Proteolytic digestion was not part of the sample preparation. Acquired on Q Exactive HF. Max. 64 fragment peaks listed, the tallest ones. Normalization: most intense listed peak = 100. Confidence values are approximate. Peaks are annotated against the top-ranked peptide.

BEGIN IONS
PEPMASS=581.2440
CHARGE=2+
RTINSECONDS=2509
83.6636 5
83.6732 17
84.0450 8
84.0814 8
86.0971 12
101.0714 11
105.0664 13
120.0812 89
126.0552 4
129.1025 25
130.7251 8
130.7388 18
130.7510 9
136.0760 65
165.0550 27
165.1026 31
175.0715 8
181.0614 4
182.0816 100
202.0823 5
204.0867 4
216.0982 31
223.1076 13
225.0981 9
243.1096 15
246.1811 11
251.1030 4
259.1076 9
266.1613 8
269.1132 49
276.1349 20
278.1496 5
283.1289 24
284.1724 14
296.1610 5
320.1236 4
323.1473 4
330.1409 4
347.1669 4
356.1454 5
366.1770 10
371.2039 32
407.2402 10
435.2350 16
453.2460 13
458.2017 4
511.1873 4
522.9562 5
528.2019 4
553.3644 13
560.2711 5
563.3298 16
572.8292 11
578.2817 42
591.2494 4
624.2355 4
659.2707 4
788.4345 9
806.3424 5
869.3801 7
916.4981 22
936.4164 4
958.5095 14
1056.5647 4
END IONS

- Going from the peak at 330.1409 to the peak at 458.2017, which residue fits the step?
  A gap of 128.0608 fits glutamine (Q), residue mass 128.0586.

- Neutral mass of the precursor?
  It is 1160.473 Da, since (m/z − 1.00728) × 2 gives that value.

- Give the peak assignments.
  182.0816,y1
120.0812,F immonium
136.0760,Y immonium
269.1132,y2
216.0982,b2
101.0714,Q immonium
84.0450,Q-NH3 immonium
806.3424,b7
356.1454,y3
659.2707,b6
330.1409,b3
251.1030,y2-H2O
528.2019,b5-NH3
458.2017,b4

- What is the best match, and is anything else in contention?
  * SQNQSNFSSY (prob. 99%)

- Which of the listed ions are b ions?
  b2, b3, b4, b6 and b7.

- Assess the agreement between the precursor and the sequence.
  Theoretical m/z = 581.2440, thus error = 0.0 ppm.

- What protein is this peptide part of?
  Tight junction protein 1 (TJP1, Q07157), residues 1389 to 1398.